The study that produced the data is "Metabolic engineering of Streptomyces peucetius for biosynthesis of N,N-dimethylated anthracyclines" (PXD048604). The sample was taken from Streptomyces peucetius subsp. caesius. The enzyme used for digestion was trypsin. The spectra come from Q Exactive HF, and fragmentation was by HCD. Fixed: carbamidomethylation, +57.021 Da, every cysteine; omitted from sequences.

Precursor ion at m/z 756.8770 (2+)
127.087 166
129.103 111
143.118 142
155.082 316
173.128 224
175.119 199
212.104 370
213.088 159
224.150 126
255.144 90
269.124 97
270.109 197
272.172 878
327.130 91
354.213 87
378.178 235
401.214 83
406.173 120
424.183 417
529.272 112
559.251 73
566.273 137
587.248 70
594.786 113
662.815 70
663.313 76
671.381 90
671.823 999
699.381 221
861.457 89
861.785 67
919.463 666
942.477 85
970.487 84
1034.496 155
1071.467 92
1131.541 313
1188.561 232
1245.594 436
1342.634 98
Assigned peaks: y1 at 175.119, y2 at 272.172, y3 at 401.214, y4 at 529.272, y6 at 699.381, y8 at 919.463, y9 at 1034.496, y10 at 1131.541, y10++ at 566.273, y11 at 1188.561, y11++ at 594.786, y12 at 1245.594, y13 at 1342.634, y13++ at 671.823, y2-NH3 at 255.144, y13-H2O++ at 662.815, y13-NH3++ at 663.313, a2 at 143.118, internal PG-CO at 127.087, internal PG at 155.082, internal PGG at 212.104, internal PD at 213.088, internal GPD at 270.109, internal GGPD at 327.130, internal PGGPD at 424.183, internal PGGPDY at 587.248
Top hit: GLPGGPDYGGLQEPR (confident)
Modified residues: none
Elemental formula: C66H101N19O22
Mass error: +1.7 ppm
Share of listed intensity explained: 81%
Bond coverage: 11 of 14
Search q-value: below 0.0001
From protein: Exodeoxyribonuclease III (OGH68_30720, A0ABY6IEH3)